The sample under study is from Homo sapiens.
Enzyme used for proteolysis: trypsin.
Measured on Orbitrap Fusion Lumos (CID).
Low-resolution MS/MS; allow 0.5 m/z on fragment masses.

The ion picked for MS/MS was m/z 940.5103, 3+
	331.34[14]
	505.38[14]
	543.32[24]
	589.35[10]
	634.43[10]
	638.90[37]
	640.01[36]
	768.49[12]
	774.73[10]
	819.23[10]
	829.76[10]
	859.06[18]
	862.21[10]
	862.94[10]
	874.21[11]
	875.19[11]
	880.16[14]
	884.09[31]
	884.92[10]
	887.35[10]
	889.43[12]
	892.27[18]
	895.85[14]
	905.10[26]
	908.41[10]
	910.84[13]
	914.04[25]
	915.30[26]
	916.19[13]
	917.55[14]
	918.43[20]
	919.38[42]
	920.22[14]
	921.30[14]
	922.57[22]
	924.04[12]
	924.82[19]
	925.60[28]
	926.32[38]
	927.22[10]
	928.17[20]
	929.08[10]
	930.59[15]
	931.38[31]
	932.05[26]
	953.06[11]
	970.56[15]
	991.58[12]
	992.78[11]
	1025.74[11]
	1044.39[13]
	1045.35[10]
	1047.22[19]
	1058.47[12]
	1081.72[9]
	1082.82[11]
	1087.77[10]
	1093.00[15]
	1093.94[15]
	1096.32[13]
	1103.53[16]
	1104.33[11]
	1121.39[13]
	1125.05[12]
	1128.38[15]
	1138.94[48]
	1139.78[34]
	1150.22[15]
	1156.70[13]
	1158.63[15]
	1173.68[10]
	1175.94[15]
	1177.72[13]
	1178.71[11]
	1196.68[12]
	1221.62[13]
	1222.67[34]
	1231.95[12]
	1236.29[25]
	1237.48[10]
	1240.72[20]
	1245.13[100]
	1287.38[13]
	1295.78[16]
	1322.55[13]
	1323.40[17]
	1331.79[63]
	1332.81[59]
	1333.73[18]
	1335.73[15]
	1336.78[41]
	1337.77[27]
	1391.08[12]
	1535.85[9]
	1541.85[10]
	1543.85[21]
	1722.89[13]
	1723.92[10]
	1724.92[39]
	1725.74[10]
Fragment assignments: 505.38 [y2 +EK[TMT6plex]] | 634.43 [y3 +E] | 991.58 [y4 +K[TMT6plex]] | 1177.72 [y5 +W] | 638.90 [y6^2 +V] | 1535.85 [y9 +SGD] | 768.49 [y9^2] | 925.60 [y11^2 +WQ] | 1025.74 [y13^2 +SL] | 1082.82 [y14^2 +N] | 1138.94 [y15^2 +I] | 1196.68 [y16^2 +D] | 1245.13 [y17^2 +P] | 331.34 [b1 +[TMT6plex]-T] | 543.32 [b3 +PD] | 970.56 [b7] | 1156.70 [b8 +W] | 1543.85 [b12] | 915.30 [b14^2 +VW] | 1222.67 [b17^2 +K[TMT6plex]EE] | 1178.71 [y5+i]
Putative IDs:
  [TMT6plex]-TPDINSLWQSGDVWK[TMT6plex]EEK[TMT6plex] [near certain]
Bonds covered: 14 of 17
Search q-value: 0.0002
Taxon: Homo sapiens
Order not fixed by the main ion series: S6-L7, S10-D12